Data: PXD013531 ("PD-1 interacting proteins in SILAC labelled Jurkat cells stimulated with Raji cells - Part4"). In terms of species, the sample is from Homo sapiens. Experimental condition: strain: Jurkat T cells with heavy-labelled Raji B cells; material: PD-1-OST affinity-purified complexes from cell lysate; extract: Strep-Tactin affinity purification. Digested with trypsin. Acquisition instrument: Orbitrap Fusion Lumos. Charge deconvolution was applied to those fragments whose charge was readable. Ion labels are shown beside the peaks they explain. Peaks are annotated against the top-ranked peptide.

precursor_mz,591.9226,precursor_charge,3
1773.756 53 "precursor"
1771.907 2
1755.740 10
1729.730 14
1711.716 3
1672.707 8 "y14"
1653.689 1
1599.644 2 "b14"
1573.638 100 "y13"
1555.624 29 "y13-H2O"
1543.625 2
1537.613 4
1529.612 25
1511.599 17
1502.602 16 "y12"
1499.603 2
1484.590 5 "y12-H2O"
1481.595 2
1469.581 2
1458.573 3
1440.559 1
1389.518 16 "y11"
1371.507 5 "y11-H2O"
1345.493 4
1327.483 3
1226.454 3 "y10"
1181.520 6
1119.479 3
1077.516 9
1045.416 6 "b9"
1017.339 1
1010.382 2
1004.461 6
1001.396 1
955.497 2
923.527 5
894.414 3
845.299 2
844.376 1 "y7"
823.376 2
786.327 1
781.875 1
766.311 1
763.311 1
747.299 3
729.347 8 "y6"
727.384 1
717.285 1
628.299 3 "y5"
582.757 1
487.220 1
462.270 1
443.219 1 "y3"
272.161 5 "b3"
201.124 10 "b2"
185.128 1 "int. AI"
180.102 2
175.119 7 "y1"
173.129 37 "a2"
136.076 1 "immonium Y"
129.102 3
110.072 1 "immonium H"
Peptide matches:
* TVAIYSEQDTGQMHR with a calcium ion in place of two protons (+37.947 Da); the site is not settled (90%)